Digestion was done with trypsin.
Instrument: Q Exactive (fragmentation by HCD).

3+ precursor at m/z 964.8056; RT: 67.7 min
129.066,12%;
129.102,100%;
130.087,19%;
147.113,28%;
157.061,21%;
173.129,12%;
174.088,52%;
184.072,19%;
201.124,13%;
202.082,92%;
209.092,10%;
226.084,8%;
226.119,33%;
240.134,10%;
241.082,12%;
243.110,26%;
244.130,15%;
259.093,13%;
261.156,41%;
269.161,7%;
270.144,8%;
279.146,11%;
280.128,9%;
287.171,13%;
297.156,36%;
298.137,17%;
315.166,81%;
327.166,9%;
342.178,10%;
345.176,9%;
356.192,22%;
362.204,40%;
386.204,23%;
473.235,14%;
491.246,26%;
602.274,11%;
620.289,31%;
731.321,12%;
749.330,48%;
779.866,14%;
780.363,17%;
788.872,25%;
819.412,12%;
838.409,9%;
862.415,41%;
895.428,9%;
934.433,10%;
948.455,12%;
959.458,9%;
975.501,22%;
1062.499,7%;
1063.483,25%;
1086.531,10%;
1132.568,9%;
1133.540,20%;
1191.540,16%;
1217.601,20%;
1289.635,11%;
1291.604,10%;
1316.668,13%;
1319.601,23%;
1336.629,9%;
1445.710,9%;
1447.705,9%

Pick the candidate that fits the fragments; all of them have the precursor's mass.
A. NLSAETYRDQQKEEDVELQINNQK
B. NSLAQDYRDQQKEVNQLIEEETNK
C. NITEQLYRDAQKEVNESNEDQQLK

It's B: NSLAQDYRDQQKEVNQLIEEETNK.

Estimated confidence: 0.99
Fragment assignments:
| m/z | ion |
|---|---|
| 129.102 | y1-H2O |
| 130.087 | y1-NH3 |
| 147.113 | y1 |
| 173.129 | internal-SL-CO |
| 174.088 | a2 |
| 184.072 | b2-H2O |
| 201.124 | internal-SL |
| 202.082 | b2 |
| 241.082 | internal-EE-H2O |
| 243.110 | internal-NQ |
| 244.130 | y2-NH3 |
| 259.093 | internal-EE |
| 261.156 | y2 |
| 287.171 | a3 |
| 297.156 | b3-H2O |
| 298.137 | b3-NH3 |
| 315.166 | b3 |
| 342.178 | internal-VNQ |
| 345.176 | y3-NH3 |
| 356.192 | internal-NQL |
| 362.204 | y3 |
| 386.204 | b4 |
| 473.235 | y4-H2O |
| 491.246 | y4 |
| 602.274 | y5-H2O |
| 620.289 | y5 |
| 731.321 | y6-H2O |
| 749.330 | y6 |
| 779.866 | b13-H2O(2+) |
| 780.363 | b13-NH3(2+) |
| 788.872 | b13(2+) |
| 838.409 | b14(2+) |
| 862.415 | y7 |
| 895.428 | b15(2+) |
| 948.455 | b8 |
| 959.458 | b16(2+) |
| 975.501 | y8 |
| 1063.483 | b9 |
| 1086.531 | y9-NH3 |
| 1132.568 | y18(2+) |
| 1191.540 | b10 |
| 1217.601 | y10 |
| 1289.635 | y21(2+) |
| 1291.604 | a11 |
| 1316.668 | y11 |
| 1319.601 | b11 |
| 1445.710 | y12 |
| 1447.705 | b12 |